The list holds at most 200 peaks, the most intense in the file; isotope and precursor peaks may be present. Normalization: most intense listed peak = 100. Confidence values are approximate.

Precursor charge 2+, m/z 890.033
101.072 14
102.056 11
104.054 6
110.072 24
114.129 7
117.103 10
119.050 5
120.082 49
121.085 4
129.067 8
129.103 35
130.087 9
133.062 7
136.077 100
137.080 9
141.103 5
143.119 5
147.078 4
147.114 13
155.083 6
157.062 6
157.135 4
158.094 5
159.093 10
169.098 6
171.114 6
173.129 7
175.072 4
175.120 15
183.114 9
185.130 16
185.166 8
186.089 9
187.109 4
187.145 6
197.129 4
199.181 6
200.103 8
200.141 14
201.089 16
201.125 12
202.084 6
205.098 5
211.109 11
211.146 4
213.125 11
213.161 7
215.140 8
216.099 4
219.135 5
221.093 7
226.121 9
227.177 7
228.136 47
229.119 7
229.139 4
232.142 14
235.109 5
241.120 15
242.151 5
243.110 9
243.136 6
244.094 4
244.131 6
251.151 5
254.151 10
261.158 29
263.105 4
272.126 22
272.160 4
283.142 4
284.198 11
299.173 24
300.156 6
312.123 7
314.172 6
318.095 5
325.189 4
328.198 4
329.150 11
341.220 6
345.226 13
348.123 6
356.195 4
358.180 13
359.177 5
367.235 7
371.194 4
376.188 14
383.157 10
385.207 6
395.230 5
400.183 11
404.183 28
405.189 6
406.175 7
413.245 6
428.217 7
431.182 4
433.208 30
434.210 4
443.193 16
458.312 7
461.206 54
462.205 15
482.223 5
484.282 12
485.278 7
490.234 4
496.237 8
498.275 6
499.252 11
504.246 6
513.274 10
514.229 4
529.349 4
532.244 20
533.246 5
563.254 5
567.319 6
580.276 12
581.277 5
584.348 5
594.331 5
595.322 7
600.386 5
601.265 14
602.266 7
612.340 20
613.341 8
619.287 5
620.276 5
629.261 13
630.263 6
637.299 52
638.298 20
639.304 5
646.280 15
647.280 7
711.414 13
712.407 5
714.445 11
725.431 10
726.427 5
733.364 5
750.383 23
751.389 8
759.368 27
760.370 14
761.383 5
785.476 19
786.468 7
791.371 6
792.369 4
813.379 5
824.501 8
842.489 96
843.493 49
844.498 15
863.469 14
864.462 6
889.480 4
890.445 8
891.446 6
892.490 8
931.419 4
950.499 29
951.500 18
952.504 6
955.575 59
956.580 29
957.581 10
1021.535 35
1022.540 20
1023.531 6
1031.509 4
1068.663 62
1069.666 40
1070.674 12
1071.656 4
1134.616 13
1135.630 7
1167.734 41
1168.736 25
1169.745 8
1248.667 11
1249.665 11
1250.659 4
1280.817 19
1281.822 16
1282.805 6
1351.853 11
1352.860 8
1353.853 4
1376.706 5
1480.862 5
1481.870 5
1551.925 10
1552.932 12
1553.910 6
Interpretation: VQAEALVLLGANAAIIGR
Conf.: 0.99
Modified residues: none; Formula: C79H139N23O23; Intensity explained: 37%; Bonds covered: 15 of 17; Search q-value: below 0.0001; From protein: 2,4-dienoyl-CoA reductase [(3E)-enoyl-CoA-producing] (CAALFM_C102270CA, A0A1D8PCP4); Residues: 37-54; Taxon: Candida albicans; Neutral mass: 1778.051 Da; Residues whose order the peaks leave open: V1-Q2, A11-N12
Fragment assignments: 175.120 = y1 | 232.142 = y2 | 345.226 = y3 | 458.312 = y4 | 529.349 = y5 | 600.386 = y6 | 785.476 = y8 | 842.489 = y9 | 955.575 = y10 | 1068.663 = y11 | 1167.734 = y12 | 1280.817 = y13 | 1351.853 = y14 | 1551.925 = y16 | 228.136 = b2 | 299.173 = b3 | 428.217 = b4 | 499.252 = b5 | 612.340 = b6 | 711.414 = b7 | 824.501 = b8 | 158.094 = y1-NH3 | 328.198 = y3-NH3 | 211.109 = b2-NH3 | 482.223 = b5-NH3 | 594.331 = b6-H2O | 200.141 = a2 | 584.348 = a6 | 242.151 = int(LGA) | 243.110 = int(GAN) | 272.126 = int(AEA) | 284.198 = int(ALV) | 314.172 = int(EAL) | 329.150 = int(QAE) | 356.195 = int(LGAN) | 400.183 = int(QAEA) | 413.245 = int(EALV) | 101.072 = immonium Q | 102.056 = immonium E | 229.139 = b2 M+1 | 613.341 = b6 M+1 | 843.493 = y9 M+1 | 844.498 = y9 M+2 | 956.580 = y10 M+1 | 957.581 = y10 M+2 | 1069.666 = y11 M+1 | 1070.674 = y11 M+2 | 1168.736 = y12 M+1 | 1169.745 = y12 M+2 | 1281.822 = y13 M+1 | 1352.860 = y14 M+1 | 1353.853 = y14 M+2 | 1552.932 = y16 M+1

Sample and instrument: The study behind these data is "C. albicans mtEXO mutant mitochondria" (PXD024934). Material from Candida albicans was analysed. The sample: material: isolated mitochondria; extract: FASP trypsin digest. The peptides come from proteins digested with trypsin. Instrument = LTQ Orbitrap Elite; fragmentation = HCD.